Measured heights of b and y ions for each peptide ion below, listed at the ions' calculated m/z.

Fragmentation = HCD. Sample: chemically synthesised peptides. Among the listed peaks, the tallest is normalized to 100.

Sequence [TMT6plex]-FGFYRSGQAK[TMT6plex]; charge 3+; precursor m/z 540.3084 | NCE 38
- 376.276 / 100 y1
- 377.239 / 25 b1
- 434.260 / 24 b2
- 438.267 / 4 y6^2
- 447.313 / 93 y2
- 450.750 / 25 b5^2
- 494.266 / 9 b6^2
- 575.371 / 18 y3
- 581.328 / 95 b3
- 586.806 / 6 b8^2
- 593.333 / 11 y8^2
- 621.843 / 52 y9^2
- 632.393 / 43 y4
- 719.425 / 56 y5
- 744.392 / 30 b4

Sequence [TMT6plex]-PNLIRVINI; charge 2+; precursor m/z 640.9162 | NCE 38
- 132.102 / 5 y1
- 246.145 / 41 y2
- 359.229 / 3 y3
- 412.271 / 98 b5^2
- 441.266 / 30 b2
- 461.805 / 32 b6^2
- 518.347 / 57 b7^2
- 554.350 / 100 b3
- 575.369 / 65 b8^2
- 614.398 / 19 y5
- 667.434 / 41 b4
- 727.482 / 19 y6
- 823.535 / 5 b5
- 840.567 / 15 y7
- 954.609 / 14 y8
- 1149.731 / 3 b8

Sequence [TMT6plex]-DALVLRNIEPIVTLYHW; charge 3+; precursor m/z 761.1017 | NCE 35
- 205.097 / 4 y1
- 342.156 / 46 y2
- 345.197 / 4 b1
- 416.234 / 2 b2
- 449.290 / 4 b6^2
- 505.219 / 6 y3
- 506.311 / 3 b7^2
- 529.318 / 4 b3
- 562.853 / 3 b8^2
- 618.303 / 3 y4
- 627.374 / 42 b9^2
- 628.387 / 9 b4
- 675.901 / 12 b10^2
- 732.443 / 48 b11^2
- 741.471 / 3 b5
- 781.977 / 56 b12^2
- 832.501 / 100 b13^2
- 889.043 / 41 b14^2
- 970.575 / 21 b15^2
- 1028.556 / 4 y8
- 1253.741 / 4 b9

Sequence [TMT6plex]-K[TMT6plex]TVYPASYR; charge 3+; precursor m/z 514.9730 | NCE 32
- 175.119 / 44 y1
- 294.218 / 15 b1^2
- 297.156 / 11 y5^2
- 338.182 / 3 y2
- 344.742 / 28 b2^2
- 394.276 / 69 b3^2
- 425.214 / 5 y3
- 475.807 / 100 b4^2
- 496.251 / 9 y4
- 524.334 / 8 b5^2
- 559.852 / 59 b6^2
- 587.428 / 4 b1
- 593.304 / 76 y5
- 603.368 / 76 b7^2
- 684.900 / 23 b8^2
- 688.476 / 4 b2
- 756.367 / 57 y6
- 787.544 / 9 b3
- 855.436 / 18 y7
- 950.608 / 12 b4
- 956.484 / 27 y8

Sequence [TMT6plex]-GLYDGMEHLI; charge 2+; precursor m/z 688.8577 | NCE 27
- 245.186 / 2 y2
- 382.245 / 8 y3
- 511.287 / 1 y4
- 566.768 / 100 b8^2
- 623.310 / 65 b9^2
- 678.366 / 8 b4
- 699.349 / 4 y6
- 735.387 / 2 b5
- 866.428 / 4 b6
- 995.471 / 26 b7
- 1132.529 / 2 b8